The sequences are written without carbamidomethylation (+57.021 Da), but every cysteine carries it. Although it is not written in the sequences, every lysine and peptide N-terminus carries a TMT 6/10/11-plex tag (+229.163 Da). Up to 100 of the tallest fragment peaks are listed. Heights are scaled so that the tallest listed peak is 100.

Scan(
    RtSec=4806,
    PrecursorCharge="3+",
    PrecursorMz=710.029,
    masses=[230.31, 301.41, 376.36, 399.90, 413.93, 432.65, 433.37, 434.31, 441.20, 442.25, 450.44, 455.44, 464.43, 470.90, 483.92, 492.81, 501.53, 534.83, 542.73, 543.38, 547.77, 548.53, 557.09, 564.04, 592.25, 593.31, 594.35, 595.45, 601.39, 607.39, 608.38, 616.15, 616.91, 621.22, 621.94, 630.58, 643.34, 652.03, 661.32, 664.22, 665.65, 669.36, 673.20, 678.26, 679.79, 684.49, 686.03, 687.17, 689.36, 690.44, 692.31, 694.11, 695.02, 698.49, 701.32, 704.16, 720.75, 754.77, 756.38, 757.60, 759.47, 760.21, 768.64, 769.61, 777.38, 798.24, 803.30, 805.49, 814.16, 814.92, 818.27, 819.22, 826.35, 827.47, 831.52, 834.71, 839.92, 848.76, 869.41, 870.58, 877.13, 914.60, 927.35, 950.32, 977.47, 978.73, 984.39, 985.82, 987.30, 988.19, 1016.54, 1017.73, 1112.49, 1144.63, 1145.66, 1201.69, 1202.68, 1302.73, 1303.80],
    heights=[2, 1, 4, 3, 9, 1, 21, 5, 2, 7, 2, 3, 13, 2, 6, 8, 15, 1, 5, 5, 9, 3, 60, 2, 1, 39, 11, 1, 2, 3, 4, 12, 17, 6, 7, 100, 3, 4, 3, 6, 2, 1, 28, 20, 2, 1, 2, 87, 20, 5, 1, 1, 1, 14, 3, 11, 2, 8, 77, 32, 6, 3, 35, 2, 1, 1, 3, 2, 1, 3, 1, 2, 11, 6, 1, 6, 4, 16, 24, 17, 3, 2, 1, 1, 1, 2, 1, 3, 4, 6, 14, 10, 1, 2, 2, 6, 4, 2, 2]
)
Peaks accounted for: y1 376.36, y2 433.37, y3 593.31, y4 756.38, y5 869.41, y6 1016.54, y7 1144.63, y8 1201.69, y9 1302.73, y9++ 652.03, b5 689.36, b6 826.35, b6++ 413.93, b7++ 464.43, b8++ 492.81, b9 1112.49, b9++ 557.09, b10++ 630.58, b11++ 687.17, b12++ 768.64, b13++ 848.76, b14++ 877.13, b9-H2O++ 547.77, a5 661.32, b11-H2O++ or b11-NH3++ 678.26, parent-H2O+++ 704.16, y2 isotope 434.31, y3 isotope 594.35, b5 isotope 690.44, b6 isotope 827.47, y5 isotope 870.58, y6 isotope 1017.73, y7 isotope 1145.66, y8 isotope 1202.68
Candidate sequences: {"AAEGMHTGQFIYCGK": "firm"}
Modified residues: only the fixed ones | Formula: C88[13C]8H148N22[15N]2O26S2 | Calculated monoisotopic mass: 2127.0647 Da | Share of listed intensity explained: 70% | Bond coverage: 10 of 14 | Specificity: one end was not made by the enzyme

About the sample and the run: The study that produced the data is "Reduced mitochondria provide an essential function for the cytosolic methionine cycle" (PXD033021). The sample derives from Paratrimastix pyriformis. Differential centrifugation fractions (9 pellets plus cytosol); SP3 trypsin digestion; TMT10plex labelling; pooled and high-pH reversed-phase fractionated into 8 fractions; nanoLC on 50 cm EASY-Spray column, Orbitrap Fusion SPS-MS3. Conditions of this sample: material: cells; tmt channels: differential centrifugation subcellular fractions (LOPIT). The digest was prepared with trypsin. Fragmentation by CID; spectra measured on Orbitrap Fusion. MS2 resolution: low (0.5 m/z tolerance).